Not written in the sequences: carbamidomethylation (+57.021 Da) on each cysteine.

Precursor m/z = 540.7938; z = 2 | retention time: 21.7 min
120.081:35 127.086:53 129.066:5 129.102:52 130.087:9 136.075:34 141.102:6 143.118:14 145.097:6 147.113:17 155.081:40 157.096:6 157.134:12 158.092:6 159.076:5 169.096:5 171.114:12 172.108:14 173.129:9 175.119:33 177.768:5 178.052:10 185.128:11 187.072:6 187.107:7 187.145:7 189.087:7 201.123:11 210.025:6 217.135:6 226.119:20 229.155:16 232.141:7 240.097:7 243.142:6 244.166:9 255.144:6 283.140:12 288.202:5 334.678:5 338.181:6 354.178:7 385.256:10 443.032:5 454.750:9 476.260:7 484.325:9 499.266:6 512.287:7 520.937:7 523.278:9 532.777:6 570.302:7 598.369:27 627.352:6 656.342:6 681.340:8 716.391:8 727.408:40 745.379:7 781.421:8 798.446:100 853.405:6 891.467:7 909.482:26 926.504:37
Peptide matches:
1) GPQAENVRPL: 0.99
Calculated mass: 1079.5724 Da
Intensity explained: 47%
Bonds covered: 8 of 9
Observed mass: 1079.573 Da
Ion assignments:
mz,ion
127.086,a2
155.081,b2
226.119,int(PQ)
229.155,y2
255.144,a3
283.140,b3
354.178,b4
385.256,y3
454.750,y8-H2O 2+
484.325,y4
499.266,int(ENVR)
512.287,y9 2+
598.369,y5
727.408,y6
781.421,y7-NH3
798.446,y7
909.482,y8-NH3
926.504,y8

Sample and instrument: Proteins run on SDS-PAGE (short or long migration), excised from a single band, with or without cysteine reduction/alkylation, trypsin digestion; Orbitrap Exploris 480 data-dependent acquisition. Sample details: material: tomb wall material. The digest was prepared with trypsin. Spectra were acquired on Orbitrap Exploris 480.